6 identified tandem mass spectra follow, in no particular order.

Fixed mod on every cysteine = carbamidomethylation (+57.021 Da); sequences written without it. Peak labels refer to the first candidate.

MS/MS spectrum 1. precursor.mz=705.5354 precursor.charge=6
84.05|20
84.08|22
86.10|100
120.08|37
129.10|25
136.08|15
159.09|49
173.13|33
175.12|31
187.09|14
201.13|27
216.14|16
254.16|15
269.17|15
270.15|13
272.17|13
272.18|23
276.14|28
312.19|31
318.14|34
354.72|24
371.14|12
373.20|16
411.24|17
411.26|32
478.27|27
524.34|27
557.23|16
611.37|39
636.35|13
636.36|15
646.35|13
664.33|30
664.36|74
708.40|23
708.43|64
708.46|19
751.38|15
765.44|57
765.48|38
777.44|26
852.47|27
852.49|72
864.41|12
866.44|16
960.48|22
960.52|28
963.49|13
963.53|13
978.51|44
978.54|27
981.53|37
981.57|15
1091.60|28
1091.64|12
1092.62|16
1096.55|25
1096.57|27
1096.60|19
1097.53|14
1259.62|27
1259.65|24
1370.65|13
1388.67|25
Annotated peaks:
  84.05 imm(E-H2O)
  84.08 imm(K-NH3)
  86.10 imm(L/I)
  120.08 imm(F)
  136.08 imm(Y)
  159.09 imm(W)
  173.13 int(SI-CO)
  175.12 y1
  201.13 int(SI)
  254.16 y4-NH3²⁺
  276.14 int(FQ)
  312.19 y2
  354.72 y6²⁺
  411.24 y3
  478.27 b4
  524.34 y4
  611.37 y5
  646.35 b5-H2O
  664.33 b5
  708.40 y6
  765.44 y7
  777.44 b6
  852.47 y8
  866.44 y15²⁺
  960.48 b9-H2O
  963.49 y9-H2O
  978.51 b9
  981.53 y9
  1091.60 b10
  1096.55 y10
  1259.62 y11
  1370.65 y12-H2O
  1388.67 y12
Top hit: KYSVWIGGSILASLSTFQQMWISKQEYDESGPSIVHR
Probability correct: 90%
Runners-up: -
Chemical formula: C192H291N49O57S | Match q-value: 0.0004 | Order not shown by the fragments: K1-V4, G7-S9, L11-I22, S23-Q25

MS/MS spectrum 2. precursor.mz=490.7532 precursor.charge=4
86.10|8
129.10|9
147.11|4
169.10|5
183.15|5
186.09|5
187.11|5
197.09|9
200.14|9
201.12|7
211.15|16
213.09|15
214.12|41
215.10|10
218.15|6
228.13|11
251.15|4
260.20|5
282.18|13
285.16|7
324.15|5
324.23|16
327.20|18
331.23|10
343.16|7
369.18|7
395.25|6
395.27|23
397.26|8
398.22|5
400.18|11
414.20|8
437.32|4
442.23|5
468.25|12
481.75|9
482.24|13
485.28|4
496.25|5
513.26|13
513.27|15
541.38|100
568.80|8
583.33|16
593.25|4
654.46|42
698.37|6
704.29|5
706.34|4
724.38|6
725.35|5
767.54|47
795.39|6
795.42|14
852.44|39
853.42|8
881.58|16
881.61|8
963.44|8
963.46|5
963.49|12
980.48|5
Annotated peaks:
  86.10 imm(L/I)
  129.10 y1-H2O
  147.11 y1
  187.11 a2
  197.09 b2-H2O
  215.10 b2
  260.20 y2
  285.16 int(GVQ)
  343.16 int(DIN)
  369.18 int(PDVG)
  397.26 y3
  398.22 y6²⁺
  442.23 b4
  468.25 int(PDVGV)
  481.75 y8-H2O²⁺
  482.24 y8-NH3²⁺
  496.25 b5-NH3
  513.27 b5
  568.80 y10²⁺
  583.33 y4
  698.37 y5
  724.38 y13²⁺
  725.35 b7
  795.42 y6
  852.44 y7
  963.46 y8-NH3
  963.49 b10-NH3
  980.48 y8
Top hit: VDINAPDVGVQGPDWHLK
Probability correct: 99%
Runners-up: -
Chemical formula: C88H134N24O27 | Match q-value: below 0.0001 | Organism: Homo sapiens | Order not shown by the fragments: V1-D2, I3-N4, P6-D7, G9-V10

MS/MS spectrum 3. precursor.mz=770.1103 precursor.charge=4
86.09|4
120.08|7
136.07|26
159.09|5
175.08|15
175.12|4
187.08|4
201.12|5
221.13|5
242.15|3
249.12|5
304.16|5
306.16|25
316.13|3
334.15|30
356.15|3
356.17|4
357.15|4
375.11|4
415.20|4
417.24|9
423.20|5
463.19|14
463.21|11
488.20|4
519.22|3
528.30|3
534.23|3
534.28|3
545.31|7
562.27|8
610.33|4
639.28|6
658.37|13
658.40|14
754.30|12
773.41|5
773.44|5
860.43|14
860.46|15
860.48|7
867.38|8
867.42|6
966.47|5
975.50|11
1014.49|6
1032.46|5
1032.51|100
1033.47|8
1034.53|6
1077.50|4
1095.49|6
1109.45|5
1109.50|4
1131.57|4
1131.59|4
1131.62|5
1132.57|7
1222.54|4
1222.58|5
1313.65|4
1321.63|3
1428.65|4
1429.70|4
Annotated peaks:
  86.09 imm(L/I)
  120.08 imm(F)
  136.07 imm(Y)
  175.12 y1
  201.12 int(IS)
  242.15 int(LQ)
  304.16 y2
  306.16 a2
  334.15 b2
  375.11 int(GDSD)
  415.20 int(WEV)
  417.24 y3
  423.20 int(HGID)
  463.19 b3
  519.22 int(PSGNY)
  545.31 y4
  562.27 b4
  658.40 y5
  773.41 y6
  860.46 y7
  1014.49 y9-H2O
  1032.51 y9
  1109.50 b20²⁺
  1131.57 y10
  1428.65 b12
Top hit: FWEVISDEHGIDPSGNYVGDSDLQLER
Probability correct: 99%
Runners-up: -
Chemical formula: C135H197N35O48 | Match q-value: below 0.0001 | Organism: Homo sapiens | Order not shown by the fragments: F1-W2, I5-D12, P13-Y17, G19-D20

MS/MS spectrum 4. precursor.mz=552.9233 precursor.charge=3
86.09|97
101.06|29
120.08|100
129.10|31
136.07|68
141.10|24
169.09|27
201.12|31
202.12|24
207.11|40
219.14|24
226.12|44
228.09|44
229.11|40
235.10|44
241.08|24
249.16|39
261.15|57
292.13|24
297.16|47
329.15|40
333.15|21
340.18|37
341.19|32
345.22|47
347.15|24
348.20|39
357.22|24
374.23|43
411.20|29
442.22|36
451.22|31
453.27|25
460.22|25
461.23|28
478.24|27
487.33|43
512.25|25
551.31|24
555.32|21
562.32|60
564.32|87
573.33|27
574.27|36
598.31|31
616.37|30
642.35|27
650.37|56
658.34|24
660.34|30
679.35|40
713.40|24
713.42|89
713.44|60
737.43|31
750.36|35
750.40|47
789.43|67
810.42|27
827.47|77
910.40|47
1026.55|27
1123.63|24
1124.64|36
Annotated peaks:
  86.09 imm(L/I)
  226.12 y3²⁺
  340.18 y5²⁺
  348.20 a3
  451.22 y3
  512.25 y8²⁺
  564.32 y4
  679.35 y5
  910.40 y7
Top hit: VEFEELCADLFER
Probability correct: 90%
Runners-up: -
Chemical formula: C73H109N17O25S | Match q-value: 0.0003 | Organism: Homo sapiens | Order not shown by the fragments: V1-E5, C7-A8, F11-R13

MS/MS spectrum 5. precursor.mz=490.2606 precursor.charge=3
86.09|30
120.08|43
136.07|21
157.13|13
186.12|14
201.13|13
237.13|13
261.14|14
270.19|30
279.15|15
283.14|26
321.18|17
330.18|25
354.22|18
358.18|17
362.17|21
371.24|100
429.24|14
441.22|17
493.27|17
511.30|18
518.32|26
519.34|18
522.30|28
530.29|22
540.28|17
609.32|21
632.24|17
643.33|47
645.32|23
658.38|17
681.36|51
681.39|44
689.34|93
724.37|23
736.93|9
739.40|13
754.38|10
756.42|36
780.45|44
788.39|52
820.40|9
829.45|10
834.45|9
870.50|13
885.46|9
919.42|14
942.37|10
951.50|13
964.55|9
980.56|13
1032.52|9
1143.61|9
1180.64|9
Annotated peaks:
  120.08 imm(F)
  136.07 imm(Y)
  186.12 y3²⁺
  354.22 y3-NH3
  358.18 int(PPY)
  362.17 int(PYT)
  371.24 y3
  518.32 y4
  681.39 y5
  689.34 b6
  780.45 y6
  788.39 b7
  980.56 y8
  1143.61 y9
Top hit: MPPYTVVYFPVR
Probability correct: 99%
Runners-up: -
Chemical formula: C72H105N15O16S | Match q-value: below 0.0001 | Organism: Homo sapiens | Order not shown by the fragments: M1-P3, T5-V6, P10-R12

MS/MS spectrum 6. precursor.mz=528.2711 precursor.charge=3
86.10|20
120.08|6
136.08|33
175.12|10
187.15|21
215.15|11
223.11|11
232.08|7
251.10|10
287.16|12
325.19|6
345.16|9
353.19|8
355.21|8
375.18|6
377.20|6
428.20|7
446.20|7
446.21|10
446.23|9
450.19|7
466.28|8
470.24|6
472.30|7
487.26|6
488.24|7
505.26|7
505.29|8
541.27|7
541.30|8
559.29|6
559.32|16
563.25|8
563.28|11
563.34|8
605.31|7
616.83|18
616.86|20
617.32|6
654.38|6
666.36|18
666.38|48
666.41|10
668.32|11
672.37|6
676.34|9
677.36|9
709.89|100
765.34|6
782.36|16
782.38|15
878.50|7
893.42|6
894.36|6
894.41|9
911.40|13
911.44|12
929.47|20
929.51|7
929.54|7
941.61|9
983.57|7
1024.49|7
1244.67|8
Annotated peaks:
  86.10 imm(L/I)
  377.20 y3
  428.20 b4-H2O
  446.21 b4
  487.26 y4-H2O
  488.24 y4-NH3
  505.26 y4
  541.27 b5-H2O
  559.29 b5
  668.32 y5
  672.37 b6
  765.34 y6-NH3
  782.36 y6
  893.42 y7-H2O
  911.40 y7
  1024.49 y8
Top hit: TICAILENYQTEK
Probability correct: 99%
Runners-up: -
Chemical formula: C68H111N17O24S | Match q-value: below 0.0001 | Organism: Homo sapiens | Order not shown by the fragments: T1-A4, T11-K13

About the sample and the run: Sample: Homo sapiens. Human dermal fibroblast proteome digested, analysed without prefractionation on a two-meter-long monolithic silica C18 capillary column coupled to a TripleTOF 5600; searched with ProteinPilot, X!Tandem and Comet at 1% FDR. The peptides result from digestion with trypsin. The mass spectrometer was TripleTOF 5600.